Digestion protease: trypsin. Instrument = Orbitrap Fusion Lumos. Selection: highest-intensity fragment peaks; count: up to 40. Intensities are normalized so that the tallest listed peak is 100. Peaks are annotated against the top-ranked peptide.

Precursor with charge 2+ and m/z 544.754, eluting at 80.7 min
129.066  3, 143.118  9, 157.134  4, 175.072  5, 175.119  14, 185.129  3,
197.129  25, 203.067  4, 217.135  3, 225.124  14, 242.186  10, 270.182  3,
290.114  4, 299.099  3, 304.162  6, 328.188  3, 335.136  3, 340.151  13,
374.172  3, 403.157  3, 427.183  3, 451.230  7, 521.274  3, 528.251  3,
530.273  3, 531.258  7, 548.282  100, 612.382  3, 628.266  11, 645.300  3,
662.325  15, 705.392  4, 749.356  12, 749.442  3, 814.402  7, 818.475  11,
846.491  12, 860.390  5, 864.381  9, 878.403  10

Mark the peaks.
y1 175.119, y2 304.162, y3 451.230, y4 548.282, y5 662.325, y6 749.356, y7 864.381, b2 225.124, b3 340.151, b4 427.183, y4-H2O 530.273, y4-NH3 531.258, y5-NH3 645.300, a2 197.129, internal DS-CO 175.072, internal DS 203.067, internal PFE 374.172

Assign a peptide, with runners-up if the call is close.
1. [-17.0265]-QIDSNPFER (99%)